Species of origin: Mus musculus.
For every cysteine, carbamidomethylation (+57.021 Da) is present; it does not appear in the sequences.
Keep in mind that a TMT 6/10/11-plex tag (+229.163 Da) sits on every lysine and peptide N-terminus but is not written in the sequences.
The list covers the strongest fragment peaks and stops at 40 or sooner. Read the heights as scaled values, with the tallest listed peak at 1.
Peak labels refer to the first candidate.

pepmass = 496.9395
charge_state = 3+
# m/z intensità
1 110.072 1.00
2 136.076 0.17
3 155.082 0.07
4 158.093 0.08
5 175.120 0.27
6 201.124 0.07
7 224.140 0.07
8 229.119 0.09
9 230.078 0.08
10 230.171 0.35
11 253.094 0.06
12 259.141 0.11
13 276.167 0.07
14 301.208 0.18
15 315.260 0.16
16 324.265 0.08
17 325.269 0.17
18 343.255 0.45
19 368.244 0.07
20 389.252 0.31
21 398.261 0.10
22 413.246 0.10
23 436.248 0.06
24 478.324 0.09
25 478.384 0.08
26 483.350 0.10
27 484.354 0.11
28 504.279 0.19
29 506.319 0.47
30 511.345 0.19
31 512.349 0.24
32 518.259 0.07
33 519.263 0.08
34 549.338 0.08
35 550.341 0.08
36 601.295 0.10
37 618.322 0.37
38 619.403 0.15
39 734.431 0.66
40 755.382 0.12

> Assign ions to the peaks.
ion	m/z
y1 +R	175.120
y2 +T	276.167
y3 +L	389.252
y4 +N[+0.9840]	504.279
y5 +N	618.322
y6 +H	755.382
b1 +L	343.255
b2 +Y	506.319
b3 +L	619.403
b4 +D	734.431
b5++ +H	436.248
y1-NH3	158.093
y2-NH3	259.141
y5-NH3	601.295
a1	315.260
a2	478.324
int LD-CO	201.124
int LD	229.119
int NN[+0.9840]	230.078
int DH	253.094
imm H	110.072
imm Y	136.076
tag ion	230.171

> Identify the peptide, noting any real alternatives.
- LYLDHNN[+0.9840]LTR - 98%

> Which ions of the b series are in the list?
b1, b2, b3, b4 and b5.